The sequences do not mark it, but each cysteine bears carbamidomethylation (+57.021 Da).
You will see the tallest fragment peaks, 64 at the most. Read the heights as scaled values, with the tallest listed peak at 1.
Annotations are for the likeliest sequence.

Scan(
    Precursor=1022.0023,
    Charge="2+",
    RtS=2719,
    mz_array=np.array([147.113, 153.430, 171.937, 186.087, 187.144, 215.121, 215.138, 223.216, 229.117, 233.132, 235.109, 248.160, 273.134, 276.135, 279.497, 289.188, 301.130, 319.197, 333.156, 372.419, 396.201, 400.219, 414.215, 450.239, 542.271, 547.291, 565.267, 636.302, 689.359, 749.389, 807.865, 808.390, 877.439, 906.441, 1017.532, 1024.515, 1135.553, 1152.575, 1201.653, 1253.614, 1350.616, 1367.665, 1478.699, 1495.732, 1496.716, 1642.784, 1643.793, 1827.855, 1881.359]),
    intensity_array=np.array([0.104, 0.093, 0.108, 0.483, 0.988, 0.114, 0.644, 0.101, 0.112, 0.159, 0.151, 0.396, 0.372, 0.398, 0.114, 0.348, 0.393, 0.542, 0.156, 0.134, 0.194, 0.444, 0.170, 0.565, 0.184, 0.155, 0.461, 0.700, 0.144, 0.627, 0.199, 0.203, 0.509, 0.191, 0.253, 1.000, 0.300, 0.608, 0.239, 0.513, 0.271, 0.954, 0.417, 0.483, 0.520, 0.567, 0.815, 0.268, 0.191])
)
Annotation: y1 +K = 147.113, y2 +T = 248.160, y3 +A = 319.197, y4 +M = 450.239, y5 +D = 565.267, y6 +A = 636.302, y7 +L = 749.389, y8 +Q = 877.439, y9 +F = 1024.515, y10 +Q = 1152.575, y11 +T = 1253.614, y12 +N = 1367.665, y13 +Q = 1495.732, y14 +F = 1642.784, y16 +GQ = 1827.855, b2 +TI = 215.138, b4 +GQ = 400.219, b5 +F = 547.291, y10-NH3 = 1135.553, y12-NH3 = 1350.616, y13-NH3 = 1478.699, a2 = 187.144, int. GQ = 186.087, int. QF = 276.135, int. GQF = 333.156, y14 M+1 = 1643.793
Candidate: TIGQFQNTQFQLADMATK selected as M+1
How sure: fairly high
Chemical formula: C89H140N24O29S
Explained intensity: 74%
Protein: Acyl-CoA dehydrogenase, C-terminal domain protein (ANACAC_00253, B0M9N1)
Position in protein: 278-295
Species: Anaerostipes caccae
Neutral mass: 2041.990 Da (M+1 peak)
Order not fixed by the main ion series: T1-I2, G3-Q4

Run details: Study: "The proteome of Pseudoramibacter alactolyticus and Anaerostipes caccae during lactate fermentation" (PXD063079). The study's record names Anaerostipes caccae and Pseudoramibacter alactolyticus. Sample conditions: material: cells; time: mid-exponential phase. Protease used: trypsin. The peptide ions were fragmented by HCD; the mass spectrometer was Q Exactive.